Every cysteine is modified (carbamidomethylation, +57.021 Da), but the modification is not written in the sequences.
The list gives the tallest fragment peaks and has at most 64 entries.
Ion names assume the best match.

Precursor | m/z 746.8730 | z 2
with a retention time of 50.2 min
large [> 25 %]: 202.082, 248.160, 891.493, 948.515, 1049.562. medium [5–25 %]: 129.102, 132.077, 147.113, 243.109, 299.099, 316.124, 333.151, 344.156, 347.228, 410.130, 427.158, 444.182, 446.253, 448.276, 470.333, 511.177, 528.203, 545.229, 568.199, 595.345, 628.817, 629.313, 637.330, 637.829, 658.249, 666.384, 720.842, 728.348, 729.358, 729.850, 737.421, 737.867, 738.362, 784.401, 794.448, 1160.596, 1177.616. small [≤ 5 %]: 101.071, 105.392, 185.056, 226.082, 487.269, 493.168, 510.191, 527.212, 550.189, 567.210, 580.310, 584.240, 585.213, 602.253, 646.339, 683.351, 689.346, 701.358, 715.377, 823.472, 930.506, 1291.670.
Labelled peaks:
- 147.113: y1 +K
- 248.160: y2 +T
- 347.228: y3 +V
- 448.276: y4 +T
- 595.345: y5 +F
- 666.384: y6 +A
- 737.421: y7 +A
- 794.448: y8 +G
- 891.493: y9 +P
- 446.253: y9++
- 948.515: y10 +G
- 1049.562: y11 +T
- 1177.616: y12 +Q
- 1291.670: y13 +N
- 646.339: y13++
- 202.082: b2 +SN
- 316.124: b3 +N
- 444.182: b4 +Q
- 545.229: b5 +T
- 602.253: b6 +G
- 129.102: y1-H2O
- 930.506: y10-H2O
- 1160.596: y12-NH3
- 580.310: y12-H2O++
- 637.330: y13-H2O++
- 637.829: y13-NH3++
- 185.056: b2-NH3
- 299.099: b3-NH3
- 427.158: b4-NH3
- 528.203: b5-NH3
- 584.240: b6-H2O
- 737.867: precursor-H2O++
- 738.362: precursor-NH3++
- 243.109: internal NQ
- 344.156: internal NQT
- 101.071: Q immonium
Call: SNNQTGPGAAFTVTK, almost certain
Mods: none; Elemental formula: C63H101N19O23; Calculated monoisotopic mass: 1491.7318 Da; Precursor error: -0.2 ppm; Explained intensity: 77%; Backbone bonds with an ion: 13 of 14; Observed mass: 1491.731 Da

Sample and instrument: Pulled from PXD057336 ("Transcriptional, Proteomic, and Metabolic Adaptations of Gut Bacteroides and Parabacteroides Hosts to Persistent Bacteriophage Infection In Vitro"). Proteins were subjected to digestion with trypsin. The spectra come from Orbitrap Exploris 480, and fragmentation was by HCD.